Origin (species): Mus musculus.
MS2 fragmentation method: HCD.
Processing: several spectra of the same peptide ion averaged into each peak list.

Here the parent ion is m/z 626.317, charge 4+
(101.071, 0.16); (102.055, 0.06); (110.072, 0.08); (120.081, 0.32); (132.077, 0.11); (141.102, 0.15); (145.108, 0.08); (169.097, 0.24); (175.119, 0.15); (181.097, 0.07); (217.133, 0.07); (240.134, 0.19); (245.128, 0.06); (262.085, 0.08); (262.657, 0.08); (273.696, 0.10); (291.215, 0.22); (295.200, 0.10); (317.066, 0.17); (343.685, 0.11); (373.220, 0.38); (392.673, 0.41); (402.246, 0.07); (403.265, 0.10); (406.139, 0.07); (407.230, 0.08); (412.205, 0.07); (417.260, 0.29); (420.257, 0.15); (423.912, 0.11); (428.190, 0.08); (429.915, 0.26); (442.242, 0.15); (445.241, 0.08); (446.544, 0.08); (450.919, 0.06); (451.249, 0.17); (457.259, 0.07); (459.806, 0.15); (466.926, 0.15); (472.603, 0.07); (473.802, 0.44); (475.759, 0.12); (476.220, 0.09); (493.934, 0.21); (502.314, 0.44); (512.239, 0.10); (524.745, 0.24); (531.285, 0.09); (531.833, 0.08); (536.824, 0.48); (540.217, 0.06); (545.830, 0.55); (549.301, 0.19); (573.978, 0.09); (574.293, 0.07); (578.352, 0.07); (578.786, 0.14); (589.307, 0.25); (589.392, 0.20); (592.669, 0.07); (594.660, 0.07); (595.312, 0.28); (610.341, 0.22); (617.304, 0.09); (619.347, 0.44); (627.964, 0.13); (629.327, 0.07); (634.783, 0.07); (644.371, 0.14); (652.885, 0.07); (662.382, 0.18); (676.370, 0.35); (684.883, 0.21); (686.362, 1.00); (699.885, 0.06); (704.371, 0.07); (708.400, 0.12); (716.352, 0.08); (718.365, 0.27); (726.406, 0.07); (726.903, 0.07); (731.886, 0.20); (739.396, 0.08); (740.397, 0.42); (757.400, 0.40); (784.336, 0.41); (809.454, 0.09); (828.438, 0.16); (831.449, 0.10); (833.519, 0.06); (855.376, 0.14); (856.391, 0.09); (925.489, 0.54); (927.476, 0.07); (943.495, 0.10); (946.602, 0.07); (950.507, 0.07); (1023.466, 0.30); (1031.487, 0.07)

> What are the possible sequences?
  (itraq4)-TAK(itraq4)PFLGSM(ox)NQPAAPFS(ph)PTR (0.99)

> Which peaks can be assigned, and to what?
y1 175.119 | y3 373.220 | y4 540.217 | y6 784.336 | y6 2+ 392.673 | y7 855.376 | y7 2+ 428.190 | y9 1023.466 | y9 2+ 512.239 | b3 589.392 | b3 2+ 295.200 | b5 833.519 | b5 2+ 417.260 | b6 946.602 | b6 2+ 473.802 | b7 2+ 502.314 | b8 2+ 545.830 | b9 2+ 619.347 | b10 2+ 676.370 | b11 2+ 740.397 | y4-H3PO4 442.242 | y5-H3PO4 589.307 | y6-H3PO4 686.362 | y6-H3PO4 2+ 343.685 | y7-H3PO4 757.400 | y8-H3PO4 828.438 | y9-H3PO4 925.489 | b8-H2O 2+ 536.824 | b9-H2O 2+ 610.341 | b11-NH3 2+ 731.886 | int. PA-CO 141.102 | int. PA 169.097 | int. PF-CO 217.133 | int. PAA 240.134 | int. PF 245.128 | int. M(ox)N 262.085 | int. GSM(ox)N 406.139 | immonium Q 101.071 | immonium F 120.081 | whole tag 145.108 | y7 isotope 856.391

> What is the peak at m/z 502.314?
m/z 502.314 is assigned as b7 2+, that is, the first 7 residues (TAKPFLG), charge 2+.

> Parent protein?
Synaptopodin-2 (Synpo2, Q91YE8), residues 580 to 599.

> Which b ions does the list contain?
b3, b5, b6, b7, b8, b9, b10 and b11.

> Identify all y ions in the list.
y1, y3, y4, y6, y7 and y9.